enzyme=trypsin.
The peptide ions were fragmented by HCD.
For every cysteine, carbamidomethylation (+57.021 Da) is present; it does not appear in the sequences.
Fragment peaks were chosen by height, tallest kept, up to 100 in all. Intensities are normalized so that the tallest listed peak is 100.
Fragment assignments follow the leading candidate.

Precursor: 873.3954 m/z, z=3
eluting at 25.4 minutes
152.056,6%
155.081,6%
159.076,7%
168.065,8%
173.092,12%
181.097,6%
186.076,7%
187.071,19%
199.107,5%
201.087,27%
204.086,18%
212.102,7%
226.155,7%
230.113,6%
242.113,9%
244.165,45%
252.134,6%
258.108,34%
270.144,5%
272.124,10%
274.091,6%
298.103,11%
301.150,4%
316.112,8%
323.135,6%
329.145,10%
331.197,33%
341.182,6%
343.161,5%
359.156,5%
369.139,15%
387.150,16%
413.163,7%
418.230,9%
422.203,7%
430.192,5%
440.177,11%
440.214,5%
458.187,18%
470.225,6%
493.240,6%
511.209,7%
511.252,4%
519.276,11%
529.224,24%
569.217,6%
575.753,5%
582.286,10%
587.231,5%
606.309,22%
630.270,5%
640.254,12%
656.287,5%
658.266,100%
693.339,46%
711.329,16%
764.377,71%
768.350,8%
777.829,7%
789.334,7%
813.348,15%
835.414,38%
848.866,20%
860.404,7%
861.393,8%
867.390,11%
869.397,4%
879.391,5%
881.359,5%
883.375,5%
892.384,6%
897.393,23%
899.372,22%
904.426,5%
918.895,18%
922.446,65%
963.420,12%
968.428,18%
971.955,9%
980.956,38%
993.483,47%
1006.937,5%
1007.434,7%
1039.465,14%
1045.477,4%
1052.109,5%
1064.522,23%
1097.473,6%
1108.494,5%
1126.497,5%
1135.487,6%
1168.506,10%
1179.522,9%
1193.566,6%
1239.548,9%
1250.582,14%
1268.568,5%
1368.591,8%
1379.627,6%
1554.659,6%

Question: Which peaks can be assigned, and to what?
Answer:
155.081 → internal PG
159.076 → internal AS
173.092 → a2
181.097 → internal PT-H2O
187.071 → internal EG
199.107 → internal PT
201.087 → b2
226.155 → y2-H2O
230.113 → a3
242.113 → internal PGS
244.165 → y2
252.134 → internal PTA-H2O
258.108 → b3
270.144 → internal PTA
272.124 → internal EAA
298.103 → internal EGE-H2O
301.150 → internal AASA
316.112 → internal EGE
329.145 → internal GEAA
331.197 → y3
341.182 → internal PTAA
343.161 → internal GSPT
359.156 → a4
369.139 → b4-H2O
387.150 → b4
418.230 → y4
430.192 → a5
440.177 → b5-H2O
440.214 → internal PGSPT
458.187 → b5
470.225 → internal PTAAE
511.209 → b6-H2O
511.252 → internal PGSPTA
519.276 → y5
529.224 → b6
606.309 → y6
630.270 → a7
640.254 → b7-H2O
658.266 → b7
693.339 → y7
764.377 → y8
835.414 → y9
860.404 → y19^2+
867.390 → parent-H2O^3+
881.359 → b10-H2O
899.372 → b10
922.446 → y10
971.955 → y22-H2O^2+
980.956 → y22^2+
993.483 → y11
1045.477 → y23^2+
1064.522 → y12
1097.473 → b12
1168.506 → b13
1193.566 → y13
1239.548 → b14
1250.582 → y14
1368.591 → b15
1379.627 → y15
1554.659 → b17

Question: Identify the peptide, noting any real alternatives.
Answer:
1. AEGEAAEPGSPTAAEGEAASAASSTSSPK, probability 99%

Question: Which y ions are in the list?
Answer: y2, y3, y4, y5, y6, y7, y8, y9, y10, y11, y12, y13, y14, y15, y19, y22 and y23.

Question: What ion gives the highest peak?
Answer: At m/z 658.266 the ion is b7, which denotes the first 7 residues (AEGEAAE), charge 1+.

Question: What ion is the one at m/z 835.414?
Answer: The peak at m/z 835.414 comes from y9, that is, the last 9 residues (AASSTSSPK), charge 1+.

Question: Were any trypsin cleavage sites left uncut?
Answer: The peptide contains none.